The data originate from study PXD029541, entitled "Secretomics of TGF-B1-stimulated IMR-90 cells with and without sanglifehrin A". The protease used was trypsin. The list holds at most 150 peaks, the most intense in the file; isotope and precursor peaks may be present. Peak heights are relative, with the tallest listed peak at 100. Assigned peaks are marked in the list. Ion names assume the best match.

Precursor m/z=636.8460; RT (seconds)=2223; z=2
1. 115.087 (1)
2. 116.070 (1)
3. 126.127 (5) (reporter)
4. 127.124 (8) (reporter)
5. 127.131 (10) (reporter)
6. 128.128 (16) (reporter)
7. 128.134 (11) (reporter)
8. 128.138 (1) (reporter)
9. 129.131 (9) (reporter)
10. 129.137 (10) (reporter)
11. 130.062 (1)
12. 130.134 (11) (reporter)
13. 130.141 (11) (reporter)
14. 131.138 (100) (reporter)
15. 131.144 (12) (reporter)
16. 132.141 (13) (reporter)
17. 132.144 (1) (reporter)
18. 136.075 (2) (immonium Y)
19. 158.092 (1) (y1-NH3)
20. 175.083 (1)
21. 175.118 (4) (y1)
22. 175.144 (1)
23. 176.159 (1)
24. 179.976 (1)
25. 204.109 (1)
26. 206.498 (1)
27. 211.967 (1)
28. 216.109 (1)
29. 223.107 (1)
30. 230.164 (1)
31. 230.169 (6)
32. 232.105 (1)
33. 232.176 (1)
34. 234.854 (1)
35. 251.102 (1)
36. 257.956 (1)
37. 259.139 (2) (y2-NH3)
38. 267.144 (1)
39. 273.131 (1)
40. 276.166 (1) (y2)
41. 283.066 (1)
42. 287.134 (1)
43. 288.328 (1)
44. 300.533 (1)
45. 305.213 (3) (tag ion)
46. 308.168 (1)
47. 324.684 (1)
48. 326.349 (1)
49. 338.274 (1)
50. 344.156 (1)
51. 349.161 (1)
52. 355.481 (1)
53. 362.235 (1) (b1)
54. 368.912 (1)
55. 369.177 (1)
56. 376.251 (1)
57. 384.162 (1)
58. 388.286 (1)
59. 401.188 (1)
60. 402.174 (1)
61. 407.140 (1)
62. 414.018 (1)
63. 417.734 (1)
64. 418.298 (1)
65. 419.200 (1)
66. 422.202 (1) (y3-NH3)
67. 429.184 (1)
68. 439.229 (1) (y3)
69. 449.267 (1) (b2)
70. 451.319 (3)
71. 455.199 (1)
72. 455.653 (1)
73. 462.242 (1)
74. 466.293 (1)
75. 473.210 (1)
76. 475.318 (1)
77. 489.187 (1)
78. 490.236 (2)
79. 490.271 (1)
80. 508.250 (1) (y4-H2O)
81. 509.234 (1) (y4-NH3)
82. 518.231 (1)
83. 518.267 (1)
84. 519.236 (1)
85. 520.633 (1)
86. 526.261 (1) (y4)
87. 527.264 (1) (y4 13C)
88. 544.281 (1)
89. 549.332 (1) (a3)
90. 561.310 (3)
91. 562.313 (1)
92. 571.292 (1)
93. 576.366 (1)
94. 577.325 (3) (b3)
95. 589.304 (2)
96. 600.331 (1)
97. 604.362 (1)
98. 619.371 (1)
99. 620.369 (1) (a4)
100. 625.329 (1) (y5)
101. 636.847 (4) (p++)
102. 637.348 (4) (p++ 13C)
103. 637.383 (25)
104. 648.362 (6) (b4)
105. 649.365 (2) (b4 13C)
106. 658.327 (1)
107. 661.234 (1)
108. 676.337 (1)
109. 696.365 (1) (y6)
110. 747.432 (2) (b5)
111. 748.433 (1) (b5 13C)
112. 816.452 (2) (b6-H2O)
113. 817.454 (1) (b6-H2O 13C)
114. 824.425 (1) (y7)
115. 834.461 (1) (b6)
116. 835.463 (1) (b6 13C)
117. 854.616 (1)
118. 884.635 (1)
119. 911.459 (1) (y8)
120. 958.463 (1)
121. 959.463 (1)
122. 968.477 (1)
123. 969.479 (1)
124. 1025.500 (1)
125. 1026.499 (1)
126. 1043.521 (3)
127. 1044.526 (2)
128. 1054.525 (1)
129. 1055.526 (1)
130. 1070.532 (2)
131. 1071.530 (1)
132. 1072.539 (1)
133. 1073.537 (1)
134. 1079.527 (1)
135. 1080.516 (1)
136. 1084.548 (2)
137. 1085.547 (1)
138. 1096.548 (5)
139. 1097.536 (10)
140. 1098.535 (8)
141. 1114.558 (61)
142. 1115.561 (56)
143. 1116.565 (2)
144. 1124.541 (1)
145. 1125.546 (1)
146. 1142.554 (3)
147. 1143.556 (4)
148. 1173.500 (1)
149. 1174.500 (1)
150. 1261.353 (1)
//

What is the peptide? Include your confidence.
[TMTpro]-GSQAVSYTR
Match confidence: 0.99

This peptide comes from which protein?
IgGFc-binding protein (FCGBP, Q9Y6R7), residues 2122 to 2130.

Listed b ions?
b1, b2, b3, b4, b5 and b6.

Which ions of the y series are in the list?
y1, y2, y3, y4, y5, y6, y7 and y8.

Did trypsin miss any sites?
Zero missed sites.